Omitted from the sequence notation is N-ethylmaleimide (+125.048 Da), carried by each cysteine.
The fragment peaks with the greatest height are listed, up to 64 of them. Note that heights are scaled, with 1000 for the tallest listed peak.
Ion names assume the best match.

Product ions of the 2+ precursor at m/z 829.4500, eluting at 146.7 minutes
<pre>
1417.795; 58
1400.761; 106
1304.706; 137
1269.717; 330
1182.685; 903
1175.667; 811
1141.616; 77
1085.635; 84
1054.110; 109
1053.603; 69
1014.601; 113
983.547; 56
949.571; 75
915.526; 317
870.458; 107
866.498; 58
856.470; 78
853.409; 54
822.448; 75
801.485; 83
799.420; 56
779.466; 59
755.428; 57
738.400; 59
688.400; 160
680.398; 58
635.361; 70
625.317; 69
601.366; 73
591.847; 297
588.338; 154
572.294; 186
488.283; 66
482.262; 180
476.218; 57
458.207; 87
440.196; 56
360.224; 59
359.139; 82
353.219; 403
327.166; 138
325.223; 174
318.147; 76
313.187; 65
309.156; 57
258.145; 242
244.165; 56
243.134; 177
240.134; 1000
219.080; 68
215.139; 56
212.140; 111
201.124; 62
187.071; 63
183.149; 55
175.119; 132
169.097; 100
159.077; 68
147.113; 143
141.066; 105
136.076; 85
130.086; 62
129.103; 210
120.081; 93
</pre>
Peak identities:
147.113 y1 +K
360.224 y3 +NV
488.283 y4 +Q
601.366 y5 +I
688.400 y6 +S
801.485 y7 +L
915.526 y8 +N
1014.601 y9 +V
1085.635 y10 +A
1182.685 y11 +P
591.847 y11(2+)
1269.717 y12 +S
635.361 y12(2+)
1400.761 y13 +M
159.077 b2 +AS
258.145 b3 +V
476.218 b5 +MS
129.103 y1-H2O
130.086 y1-NH3
141.066 b2-H2O
240.134 b3-H2O
458.207 b5-H2O
169.097 PA internal
201.124 LS internal
219.080 MS internal
318.147 SVM internal
Suggested sequence: ASVMSPAVNLSIQNVK
Conf.: near certain
Also possible: nothing close
Precursor mass error: -0.9 ppm
Matched intensity: 53%
Backbone bonds with an ion: 13 of 15
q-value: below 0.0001
Protein match: Conserved oligomeric Golgi complex subunit 3 (Cog3, Q961G1)
Protein positions: 333-348
Protein's organism: Drosophila melanogaster
Neutral mass: 1656.885 Da
Likely also present: SNTDTGTLANLPWNR, 2+, precursor 830.41. Ions: y1 175.119, y4 572.294, y6 799.420, y7 870.458, y8 983.547, y10 1141.616

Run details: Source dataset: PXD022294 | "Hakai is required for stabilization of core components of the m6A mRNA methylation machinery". The biological material was derived from Drosophila melanogaster. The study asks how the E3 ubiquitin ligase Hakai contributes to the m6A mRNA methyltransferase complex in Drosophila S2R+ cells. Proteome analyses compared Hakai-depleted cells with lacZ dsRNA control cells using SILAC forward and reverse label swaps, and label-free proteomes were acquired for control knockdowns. Conditions of this sample: strain: S2R+; material: cells; genotype: control knockdown (lacZ dsRNA). Proteolytic enzyme: trypsin. Run on Q Exactive Plus, fragmented with HCD.